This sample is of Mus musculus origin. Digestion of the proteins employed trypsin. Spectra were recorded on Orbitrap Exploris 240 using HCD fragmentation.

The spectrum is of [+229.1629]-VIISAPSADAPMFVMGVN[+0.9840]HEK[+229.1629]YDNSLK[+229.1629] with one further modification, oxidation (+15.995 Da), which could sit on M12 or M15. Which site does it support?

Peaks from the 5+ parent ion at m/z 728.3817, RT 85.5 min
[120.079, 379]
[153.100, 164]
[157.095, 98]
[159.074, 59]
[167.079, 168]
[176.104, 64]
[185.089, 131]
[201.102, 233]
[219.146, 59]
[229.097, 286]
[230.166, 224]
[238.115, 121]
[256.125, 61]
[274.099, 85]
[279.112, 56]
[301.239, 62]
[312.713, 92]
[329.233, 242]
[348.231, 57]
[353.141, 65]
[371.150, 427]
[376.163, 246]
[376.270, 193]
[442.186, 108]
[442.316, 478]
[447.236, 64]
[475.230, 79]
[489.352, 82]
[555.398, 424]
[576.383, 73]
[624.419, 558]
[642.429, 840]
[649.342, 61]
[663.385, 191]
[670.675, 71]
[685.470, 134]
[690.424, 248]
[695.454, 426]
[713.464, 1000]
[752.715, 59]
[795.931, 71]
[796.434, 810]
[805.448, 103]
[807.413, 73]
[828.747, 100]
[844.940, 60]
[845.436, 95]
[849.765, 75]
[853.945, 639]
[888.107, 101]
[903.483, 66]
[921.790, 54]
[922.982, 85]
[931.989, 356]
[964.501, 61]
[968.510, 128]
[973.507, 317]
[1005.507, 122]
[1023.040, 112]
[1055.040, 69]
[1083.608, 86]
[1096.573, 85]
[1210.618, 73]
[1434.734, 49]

Result: site M15, [+229.1629]-VIISAPSADAPMFVM[+15.9949]GVN[+0.9840]HEK[+229.1629]YDNSLK[+229.1629]. M15 accounts for y13+++ at 670.675, y13++ at 1005.507 and y14++ at 1055.040, which M12 cannot do.

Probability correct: 95%
Assigned peaks: 120.08: immonium F, 157.10: internal GV, 159.07: internal SA, 167.08: internal PS-H2O, 185.09: internal PS, 201.10: internal PM-CO, 229.10: internal PM, 230.17: whole tag, 238.12: internal SAP-H2O, 256.13: internal SAP, 274.10: internal SAD, 279.11: internal MF, 301.24: a1, 329.23: b1, 371.15: internal PSAD, 376.16: internal PMF, 376.27: y1, 442.19: internal PSADA, 442.32: b2, 475.23: internal PMFV, 489.35: y2, 555.40: b3, 576.38: y3, 624.42: b4-H2O, 642.43: b4, 663.39: y7++, 670.68: y13+++, 685.47: a5, 690.42: y4, 695.45: b5-H2O, 713.46: b5, 752.72: y15+++, 796.43: y9++, 805.45: y5, 828.75: y17+++, 844.94: y10-H2O++, 845.44: y10-NH3++, 853.95: y10++, 903.48: y11++, 922.98: y12-H2O++, 931.99: y12++, 968.51: y6, 973.51: y13-CH4SO++, 1005.51: y13++, 1023.04: y14-CH4SO++, 1055.04: y14++, 1083.61: b9